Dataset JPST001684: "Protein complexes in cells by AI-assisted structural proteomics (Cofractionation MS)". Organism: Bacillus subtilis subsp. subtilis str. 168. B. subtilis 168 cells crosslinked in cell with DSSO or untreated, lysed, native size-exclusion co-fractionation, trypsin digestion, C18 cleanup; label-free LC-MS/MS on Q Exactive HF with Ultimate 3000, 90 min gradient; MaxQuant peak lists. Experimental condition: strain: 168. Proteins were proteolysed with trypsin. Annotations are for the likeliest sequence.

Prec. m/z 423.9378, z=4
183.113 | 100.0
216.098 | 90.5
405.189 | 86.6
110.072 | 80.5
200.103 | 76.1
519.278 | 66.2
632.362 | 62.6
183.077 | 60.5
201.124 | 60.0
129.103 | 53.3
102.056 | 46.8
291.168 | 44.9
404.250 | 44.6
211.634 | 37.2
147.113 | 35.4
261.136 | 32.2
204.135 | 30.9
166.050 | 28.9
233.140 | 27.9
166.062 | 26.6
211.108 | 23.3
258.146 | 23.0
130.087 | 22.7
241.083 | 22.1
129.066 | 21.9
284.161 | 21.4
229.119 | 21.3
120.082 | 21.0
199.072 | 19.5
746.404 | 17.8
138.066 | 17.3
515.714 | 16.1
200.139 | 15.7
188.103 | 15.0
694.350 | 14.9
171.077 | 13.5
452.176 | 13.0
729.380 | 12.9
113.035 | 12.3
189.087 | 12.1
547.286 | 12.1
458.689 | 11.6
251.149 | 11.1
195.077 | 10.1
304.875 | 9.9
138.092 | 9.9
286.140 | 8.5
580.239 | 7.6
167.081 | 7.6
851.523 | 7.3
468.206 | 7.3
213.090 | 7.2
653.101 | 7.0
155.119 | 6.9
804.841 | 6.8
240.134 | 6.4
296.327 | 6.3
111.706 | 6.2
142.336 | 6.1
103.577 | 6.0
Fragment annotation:
102.06	immonium E
120.08	immonium F
129.10	y1-H2O
130.09	y1-NH3
147.11	y1
189.09	a2
199.07	b2-H2O
204.14	y2
Likeliest peptide: TDYPETDDLFYEGK
Posterior probability: 0.60
Observed mass: 1691.722 Da